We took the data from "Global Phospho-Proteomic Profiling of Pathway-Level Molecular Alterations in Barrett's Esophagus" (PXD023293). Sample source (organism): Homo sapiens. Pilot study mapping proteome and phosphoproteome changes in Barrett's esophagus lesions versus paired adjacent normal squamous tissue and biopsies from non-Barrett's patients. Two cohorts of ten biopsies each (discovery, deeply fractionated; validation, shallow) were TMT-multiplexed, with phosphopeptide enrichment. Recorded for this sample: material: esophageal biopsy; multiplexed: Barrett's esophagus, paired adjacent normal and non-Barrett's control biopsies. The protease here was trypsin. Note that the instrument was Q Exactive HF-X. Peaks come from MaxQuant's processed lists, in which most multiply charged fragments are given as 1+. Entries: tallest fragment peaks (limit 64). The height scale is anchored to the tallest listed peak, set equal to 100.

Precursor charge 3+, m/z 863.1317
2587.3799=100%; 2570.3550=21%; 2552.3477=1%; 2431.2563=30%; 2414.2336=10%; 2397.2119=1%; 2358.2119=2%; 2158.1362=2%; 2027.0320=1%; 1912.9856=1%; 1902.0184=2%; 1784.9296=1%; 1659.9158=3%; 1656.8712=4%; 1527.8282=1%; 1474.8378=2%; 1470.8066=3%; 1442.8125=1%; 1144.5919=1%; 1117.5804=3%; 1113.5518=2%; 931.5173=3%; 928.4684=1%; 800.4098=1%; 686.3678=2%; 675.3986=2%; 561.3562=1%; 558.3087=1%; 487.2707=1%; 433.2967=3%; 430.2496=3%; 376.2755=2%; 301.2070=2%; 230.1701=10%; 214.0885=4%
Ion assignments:
2587.3799,prec
230.1701,whole tag
1656.8712,b(12)
1470.8066,b(10)
430.2496,b(2)
433.2967,y(2)
931.5173,y(7)
1117.5804,y(9)
1659.9158,y(12)
301.2070,b(1)
1902.0184,y(14)
675.3986,y(4)
2158.1362,y(17)
1474.8378,y(10)
686.3678,b(5)
376.2755,y(1)
1113.5518,b(9)
561.3562,y(3)
800.4098,b(6)
558.3087,b(4)
2027.0320,b(16)
1784.9296,b(14)
1442.8125,a(10)
1527.8282,b(11)
1912.9856,b(15)
487.2707,b(3)
928.4684,b(7)
Best candidate: [+229.1629]-AEGAQNQGQK[+229.1629]GEGAQNQGK[+229.1629]
Estimated confidence: 99%
Modified residues: a TMT 6/10/11-plex tag on the N-terminus, a TMT 6/10/11-plex tag on K10 and a TMT 6/10/11-plex tag on K19 | Elemental formula: C98[13C]12H182N31[15N]3O37 | Calculated mass: 2586.3719 Da | Error: +0.5 ppm | Intensity explained: 69% | Bond coverage: 16 of 18 | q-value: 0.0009 | Protein match: Ribosome-binding protein 1 (RRBP1, Q9P2E9) | Neutral mass: 2586.373 Da | Stretches of unproven order: G8-Q9, G13-A14